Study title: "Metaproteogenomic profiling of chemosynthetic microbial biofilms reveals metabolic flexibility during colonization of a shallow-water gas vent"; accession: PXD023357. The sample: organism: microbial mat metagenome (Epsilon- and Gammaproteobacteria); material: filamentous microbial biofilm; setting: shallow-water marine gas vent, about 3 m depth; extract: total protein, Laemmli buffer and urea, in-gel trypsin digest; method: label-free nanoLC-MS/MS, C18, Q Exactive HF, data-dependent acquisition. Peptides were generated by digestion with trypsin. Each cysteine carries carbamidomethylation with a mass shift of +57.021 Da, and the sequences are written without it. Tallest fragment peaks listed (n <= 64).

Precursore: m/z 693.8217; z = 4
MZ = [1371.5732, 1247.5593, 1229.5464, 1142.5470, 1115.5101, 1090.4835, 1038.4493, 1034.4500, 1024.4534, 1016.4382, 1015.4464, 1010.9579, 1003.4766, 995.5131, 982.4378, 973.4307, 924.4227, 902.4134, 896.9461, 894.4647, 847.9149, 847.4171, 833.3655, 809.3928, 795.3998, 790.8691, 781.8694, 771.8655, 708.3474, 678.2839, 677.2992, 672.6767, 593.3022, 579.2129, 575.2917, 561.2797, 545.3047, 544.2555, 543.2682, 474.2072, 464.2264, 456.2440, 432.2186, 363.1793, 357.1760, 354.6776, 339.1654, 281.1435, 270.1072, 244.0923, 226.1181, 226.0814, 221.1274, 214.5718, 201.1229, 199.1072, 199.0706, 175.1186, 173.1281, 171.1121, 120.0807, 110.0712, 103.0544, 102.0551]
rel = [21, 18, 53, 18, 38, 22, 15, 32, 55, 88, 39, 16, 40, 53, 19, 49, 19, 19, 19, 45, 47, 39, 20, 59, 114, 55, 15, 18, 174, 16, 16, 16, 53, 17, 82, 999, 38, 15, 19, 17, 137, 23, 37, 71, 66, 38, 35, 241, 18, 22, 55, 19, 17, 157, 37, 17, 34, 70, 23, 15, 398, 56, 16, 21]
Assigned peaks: y1 +R = 175.12; y3 +GM = 363.18; y4 +T = 464.23; y5 +P = 561.28; y5²⁺ = 281.14; y6 +F = 708.35; y6²⁺ = 354.68; y7 +T = 809.39; y8 +D = 924.42; y20²⁺ = 1090.48; b2 +EN = 244.09; b3 +L = 357.18; b4 +V = 456.24; b5 +H = 593.30; b9 = 1034.45; b11 +VN = 1247.56; b18²⁺ = 982.44; y5-H2O = 543.27; y5-NH3 = 544.26; b2-H2O = 226.08; b3-H2O = 339.17; b5-H2O = 575.29; b9-H2O = 1016.44; b10-H2O = 1115.51; b11-H2O = 1229.55; b14-H2O²⁺ = 771.87; b18-H2O²⁺ = 973.43; b19-NH3²⁺ = 1024.45; a1 = 102.06; int(PT-CO) = 171.11; int(PT) = 199.11; imm. H = 110.07; imm. F = 120.08
What it could be:
1) ENLVHPNDDVNKGQSSNDTFPTGMR: near certain
Molecular formula: C114H178N36O43S
Intensity explained: 74%
Backbone bonds with an ion: 13 of 24
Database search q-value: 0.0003
Neutral mass: 2771.258 Da
Stretches of unproven order: E1-N2, P6-D9, V10-N11, K12-N17, G23-M24